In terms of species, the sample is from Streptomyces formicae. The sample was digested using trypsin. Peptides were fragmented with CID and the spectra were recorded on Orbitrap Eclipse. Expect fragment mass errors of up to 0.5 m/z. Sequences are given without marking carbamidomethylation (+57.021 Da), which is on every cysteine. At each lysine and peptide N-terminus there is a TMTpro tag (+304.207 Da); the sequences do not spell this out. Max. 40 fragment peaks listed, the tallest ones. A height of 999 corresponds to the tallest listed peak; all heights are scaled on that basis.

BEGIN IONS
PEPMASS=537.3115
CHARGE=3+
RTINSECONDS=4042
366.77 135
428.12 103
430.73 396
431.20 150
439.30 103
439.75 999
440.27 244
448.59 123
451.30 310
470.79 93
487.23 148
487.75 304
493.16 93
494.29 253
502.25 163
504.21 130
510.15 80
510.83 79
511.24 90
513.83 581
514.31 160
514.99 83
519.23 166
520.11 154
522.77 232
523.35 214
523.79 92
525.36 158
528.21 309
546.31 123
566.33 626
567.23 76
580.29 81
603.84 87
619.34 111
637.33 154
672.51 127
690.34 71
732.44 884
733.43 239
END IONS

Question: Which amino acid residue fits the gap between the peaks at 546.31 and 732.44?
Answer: Gap: 186.13 | Match: tryptophan (W) | Residue mass: 186.08

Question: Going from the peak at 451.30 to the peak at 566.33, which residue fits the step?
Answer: The match is aspartate (D): gap 115.03, residue mass 115.03.

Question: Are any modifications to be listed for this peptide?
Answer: Nope.

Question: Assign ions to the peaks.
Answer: y1 +K = 451.30, y2 +D = 566.33, y3 +A = 637.33, y6++ +PGS = 439.75, b3 +AVA = 546.31, b4 +W = 732.44, b7++ +PGS = 487.75, b8++ +A = 522.77, b9++ +D = 580.29, y3-H2O = 619.34, b8-H2O++ = 513.83, y2 13C = 567.23, b4 13C = 733.43

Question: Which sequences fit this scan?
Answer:
1) AVAWPGSADK [0.99]